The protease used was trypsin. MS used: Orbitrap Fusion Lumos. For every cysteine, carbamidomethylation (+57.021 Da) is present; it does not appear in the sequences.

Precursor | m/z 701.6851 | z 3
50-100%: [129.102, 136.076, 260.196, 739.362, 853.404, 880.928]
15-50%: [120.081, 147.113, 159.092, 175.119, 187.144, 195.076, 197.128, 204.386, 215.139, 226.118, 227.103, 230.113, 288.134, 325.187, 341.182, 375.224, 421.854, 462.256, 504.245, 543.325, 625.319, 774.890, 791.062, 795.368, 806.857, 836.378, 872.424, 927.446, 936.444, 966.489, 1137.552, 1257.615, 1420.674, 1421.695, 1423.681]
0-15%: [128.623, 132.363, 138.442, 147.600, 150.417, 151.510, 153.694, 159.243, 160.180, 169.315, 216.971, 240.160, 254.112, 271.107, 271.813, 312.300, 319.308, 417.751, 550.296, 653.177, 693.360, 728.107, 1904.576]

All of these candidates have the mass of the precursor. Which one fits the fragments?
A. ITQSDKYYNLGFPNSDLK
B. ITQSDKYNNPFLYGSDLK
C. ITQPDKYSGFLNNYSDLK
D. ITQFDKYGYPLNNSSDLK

Choice C, ITQPDKYSGFLNNYSDLK. b and y ion matches: 6 for A, 7 for B, 14 for C and 6 for D.

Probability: 99%
Assignments: 853.404 y7, 880.928 y15 2+, 260.196 y2, 739.362 y6, 129.102 y1-H2O, 136.076 Imm-Y, 341.182 int(PDK), 147.113 y1, 966.489 y8, 462.256 y4, 187.144 a2, 120.081 Imm-F, 936.444 y16-NH3 2+, 1257.615 y11, 325.187 b3-H2O, 504.245 int(PDKY), 215.139 b2, 197.128 b2-H2O, 230.113 int(TQ), 1420.674 y12, 836.378 y7-NH3, 625.319 y5, 1137.552 b10, 375.224 y3, 226.118 int(QP), 774.890 y13 2+